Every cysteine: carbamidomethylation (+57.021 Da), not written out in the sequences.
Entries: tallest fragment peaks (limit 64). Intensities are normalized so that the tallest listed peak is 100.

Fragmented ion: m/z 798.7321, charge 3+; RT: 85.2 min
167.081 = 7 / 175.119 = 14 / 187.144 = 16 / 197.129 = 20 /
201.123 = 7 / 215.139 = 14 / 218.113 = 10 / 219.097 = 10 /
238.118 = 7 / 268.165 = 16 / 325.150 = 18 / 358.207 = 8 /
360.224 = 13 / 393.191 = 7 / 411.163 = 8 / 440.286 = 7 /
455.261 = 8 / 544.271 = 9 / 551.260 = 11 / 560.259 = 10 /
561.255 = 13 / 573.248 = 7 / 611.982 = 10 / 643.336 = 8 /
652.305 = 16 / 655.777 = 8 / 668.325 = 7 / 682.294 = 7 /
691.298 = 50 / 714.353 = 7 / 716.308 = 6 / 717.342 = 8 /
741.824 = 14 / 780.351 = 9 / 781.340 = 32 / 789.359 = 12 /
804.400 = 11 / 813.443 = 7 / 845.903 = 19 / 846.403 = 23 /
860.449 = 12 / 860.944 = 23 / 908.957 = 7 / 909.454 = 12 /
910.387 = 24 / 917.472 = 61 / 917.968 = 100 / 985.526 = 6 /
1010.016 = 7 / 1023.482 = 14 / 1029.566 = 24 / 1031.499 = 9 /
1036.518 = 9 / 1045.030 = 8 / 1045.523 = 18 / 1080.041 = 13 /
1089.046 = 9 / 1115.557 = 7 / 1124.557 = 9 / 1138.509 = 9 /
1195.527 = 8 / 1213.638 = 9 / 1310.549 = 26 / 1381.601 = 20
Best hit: GSEHPHAAQKPQ(+0.98)PLQLNPSASAQ
Certainty: 30%
Other contenders: GSEHPHAAQKPQPLQ(+0.98)LNPSASAQ 25%; GSEHPHAAQ(+0.98)KPQPLQLNPSASAQ 25%; other 20%
Neutral mass: 2393.174 Da
Interpreted peaks for the first candidate:
167.081 = 7 "unassigned" / 175.119 = 14 "unassigned" / 187.144 = 16 "unassigned" / 197.129 = 20 "unassigned" /
201.123 = 7 "unassigned" / 215.139 = 14 "unassigned" / 218.113 = 10 "y2" / 219.097 = 10 "unassigned" /
238.118 = 7 "unassigned" / 268.165 = 16 "unassigned" / 325.150 = 18 "unassigned" / 358.207 = 8 "unassigned" /
360.224 = 13 "unassigned" / 393.191 = 7 "unassigned" / 411.163 = 8 "b4" / 440.286 = 7 "unassigned" /
455.261 = 8 "unassigned" / 544.271 = 9 "unassigned" / 551.260 = 11 "unassigned" / 560.259 = 10 "y6" /
561.255 = 13 "unassigned" / 573.248 = 7 "unassigned" / 611.982 = 10 "unassigned" / 643.336 = 8 "unassigned" /
652.305 = 16 "unassigned" / 655.777 = 8 "unassigned" / 668.325 = 7 "unassigned" / 682.294 = 7 "unassigned" /
691.298 = 50 "unassigned" / 714.353 = 7 "unassigned" / 716.308 = 6 "b7" / 717.342 = 8 "unassigned" /
741.824 = 14 "unassigned" / 780.351 = 9 "unassigned" / 781.340 = 32 "unassigned" / 789.359 = 12 "unassigned" /
804.400 = 11 "b15(2+)" / 813.443 = 7 "unassigned" / 845.903 = 19 "unassigned" / 846.403 = 23 "unassigned" /
860.449 = 12 "unassigned" / 860.944 = 23 "b16(2+)" / 908.957 = 7 "b17-18(2+)" / 909.454 = 12 "b17-17(2+)" /
910.387 = 24 "unassigned" / 917.472 = 61 "unassigned" / 917.968 = 100 "b17(2+)" / 985.526 = 6 "unassigned" /
1010.016 = 7 "b19(2+)" / 1023.482 = 14 "unassigned" / 1029.566 = 24 "unassigned" / 1031.499 = 9 "unassigned" /
1036.518 = 9 "b20-18(2+)" / 1045.030 = 8 "unassigned" / 1045.523 = 18 "b20(2+)" / 1080.041 = 13 "b21-18(2+)" /
1089.046 = 9 "b21(2+)" / 1115.557 = 7 "b22-18(2+)" / 1124.557 = 9 "b22(2+)" / 1138.509 = 9 "unassigned" /
1195.527 = 8 "unassigned" / 1213.638 = 9 "unassigned" / 1310.549 = 26 "unassigned" / 1381.601 = 20 "unassigned"

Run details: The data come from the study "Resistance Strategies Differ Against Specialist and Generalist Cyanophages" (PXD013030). Sample details: organism: Synechococcus; treatment: uninfected. Enzyme used for proteolysis: trypsin. Measured on Q Exactive (HCD).